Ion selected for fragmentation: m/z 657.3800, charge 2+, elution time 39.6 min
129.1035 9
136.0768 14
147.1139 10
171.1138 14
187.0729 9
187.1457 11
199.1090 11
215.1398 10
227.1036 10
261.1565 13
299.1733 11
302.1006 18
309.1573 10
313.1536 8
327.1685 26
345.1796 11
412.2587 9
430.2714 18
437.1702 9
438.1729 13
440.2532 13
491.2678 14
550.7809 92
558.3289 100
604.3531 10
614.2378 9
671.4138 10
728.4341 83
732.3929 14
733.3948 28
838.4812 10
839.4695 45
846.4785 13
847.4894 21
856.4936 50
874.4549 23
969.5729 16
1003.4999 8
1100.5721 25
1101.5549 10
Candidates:
#1 LGSSIQGLPTNVK (confidence 0.99)
Modifications: none
Share of listed intensity explained: 52%
From protein: Perilipin-3 (PLIN3, O60664)
Position in protein: 344-356
Neutral mass: 1312.745 Da
Explained peaks: 147.11 = y1, 558.33 = y5, 671.41 = y6, 728.43 = y7, 856.49 = y8, 969.57 = y9, 171.11 = b2, 345.18 = b4, 129.10 = y1-H2O, 838.48 = y8-H2O, 839.47 = y8-NH3, 327.17 = b4-H2O, 440.25 = b5-H2O, 199.11 = internal PT, 299.17 = internal IQG, 313.15 = internal PTN, 412.26 = internal IQGL

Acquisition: Sample source (organism): Homo sapiens. Fragmentation was carried out by HCD.